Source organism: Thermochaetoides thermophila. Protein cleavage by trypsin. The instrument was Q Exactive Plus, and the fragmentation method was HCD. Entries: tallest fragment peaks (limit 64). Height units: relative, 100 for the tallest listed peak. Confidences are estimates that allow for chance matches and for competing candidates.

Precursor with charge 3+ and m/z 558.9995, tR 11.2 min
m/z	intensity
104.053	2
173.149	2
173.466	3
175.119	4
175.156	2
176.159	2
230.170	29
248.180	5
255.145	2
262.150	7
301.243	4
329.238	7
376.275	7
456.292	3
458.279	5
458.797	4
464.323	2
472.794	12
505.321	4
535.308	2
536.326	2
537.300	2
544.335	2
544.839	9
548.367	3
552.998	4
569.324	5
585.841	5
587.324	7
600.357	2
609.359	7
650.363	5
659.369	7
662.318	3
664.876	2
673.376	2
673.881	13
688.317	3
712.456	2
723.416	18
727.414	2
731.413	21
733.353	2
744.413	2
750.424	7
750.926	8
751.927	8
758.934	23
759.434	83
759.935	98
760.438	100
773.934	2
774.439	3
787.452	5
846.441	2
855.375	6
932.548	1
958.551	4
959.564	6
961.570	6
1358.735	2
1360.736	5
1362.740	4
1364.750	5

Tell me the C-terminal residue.
Lysine, symbol K.

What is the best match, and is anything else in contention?
[+229.1629]-VEEK[+229.1629]PEEK[+229.1629]
Probability correct: 99%

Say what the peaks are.
230.170 cleaved tag, 301.243 a1, 329.238 b1, 376.275 y1, 458.279 b2, 472.794 b4^2+, 505.321 y2, 536.326 y5-NH3^2+, 544.839 y5^2+, 552.998 parent-H2O^3+, 585.841 b6^2+, 587.324 b3, 600.357 y6-H2O^2+, 609.359 y6^2+, 650.363 b7^2+, 664.876 y7-H2O^2+, 673.881 y7^2+, 731.413 y4

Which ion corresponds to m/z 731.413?
m/z 731.413 is due to y4, that is, the last 4 residues (PEEK), charge 1+.